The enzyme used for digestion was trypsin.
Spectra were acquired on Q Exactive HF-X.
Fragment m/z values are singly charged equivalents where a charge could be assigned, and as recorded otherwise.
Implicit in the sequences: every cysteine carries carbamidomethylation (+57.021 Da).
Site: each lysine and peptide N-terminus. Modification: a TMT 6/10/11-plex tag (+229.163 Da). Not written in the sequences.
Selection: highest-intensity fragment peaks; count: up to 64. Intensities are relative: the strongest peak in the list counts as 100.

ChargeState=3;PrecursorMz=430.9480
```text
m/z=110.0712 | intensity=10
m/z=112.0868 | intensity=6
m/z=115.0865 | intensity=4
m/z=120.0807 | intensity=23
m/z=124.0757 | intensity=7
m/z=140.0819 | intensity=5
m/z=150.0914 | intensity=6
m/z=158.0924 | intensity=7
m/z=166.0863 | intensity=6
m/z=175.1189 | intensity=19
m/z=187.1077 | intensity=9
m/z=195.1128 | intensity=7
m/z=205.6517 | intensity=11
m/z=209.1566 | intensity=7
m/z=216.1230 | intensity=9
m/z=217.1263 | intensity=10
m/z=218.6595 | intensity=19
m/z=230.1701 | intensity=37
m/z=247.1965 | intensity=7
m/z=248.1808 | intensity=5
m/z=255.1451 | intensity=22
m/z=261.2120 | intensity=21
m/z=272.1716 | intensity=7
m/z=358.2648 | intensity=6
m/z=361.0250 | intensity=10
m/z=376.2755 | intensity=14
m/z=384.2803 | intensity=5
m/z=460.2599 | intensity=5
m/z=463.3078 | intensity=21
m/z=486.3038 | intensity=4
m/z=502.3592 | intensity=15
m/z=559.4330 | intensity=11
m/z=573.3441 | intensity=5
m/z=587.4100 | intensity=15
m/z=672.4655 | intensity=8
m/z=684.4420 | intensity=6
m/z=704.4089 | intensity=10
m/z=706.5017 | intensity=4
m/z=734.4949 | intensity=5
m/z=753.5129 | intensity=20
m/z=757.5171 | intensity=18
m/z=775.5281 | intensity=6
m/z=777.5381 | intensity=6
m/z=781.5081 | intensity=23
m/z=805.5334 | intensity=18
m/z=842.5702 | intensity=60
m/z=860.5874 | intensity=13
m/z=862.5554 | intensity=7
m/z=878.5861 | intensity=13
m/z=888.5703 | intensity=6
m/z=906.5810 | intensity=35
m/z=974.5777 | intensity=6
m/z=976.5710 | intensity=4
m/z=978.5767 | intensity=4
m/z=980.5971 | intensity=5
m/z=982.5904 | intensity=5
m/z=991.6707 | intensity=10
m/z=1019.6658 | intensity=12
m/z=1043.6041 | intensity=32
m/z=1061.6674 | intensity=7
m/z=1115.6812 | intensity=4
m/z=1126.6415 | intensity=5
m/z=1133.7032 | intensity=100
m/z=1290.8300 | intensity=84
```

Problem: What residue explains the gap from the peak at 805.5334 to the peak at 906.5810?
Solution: For a gap of 101.0476, the match is threonine (T), with residue mass 101.0477.

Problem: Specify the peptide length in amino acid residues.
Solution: A total of 7 residues.

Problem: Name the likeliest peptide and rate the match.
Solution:
* KFATLPR - 99%

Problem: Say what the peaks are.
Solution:
parent: 1290.8300
intact tag: 230.1701
b4: 906.5810
imm(F): 120.0807
y2-NH3: 255.1451
y1: 175.1189
b3: 805.5334
a4: 878.5861
b5: 1019.6658
a1: 559.4330
a5: 991.6707
y6: 704.4089
y2: 272.1716
y1-NH3: 158.0924
a3: 777.5381
imm(R-NH3): 112.0868
b4-H2O: 888.5703
b2: 734.4949
a2: 706.5017
y4: 486.3038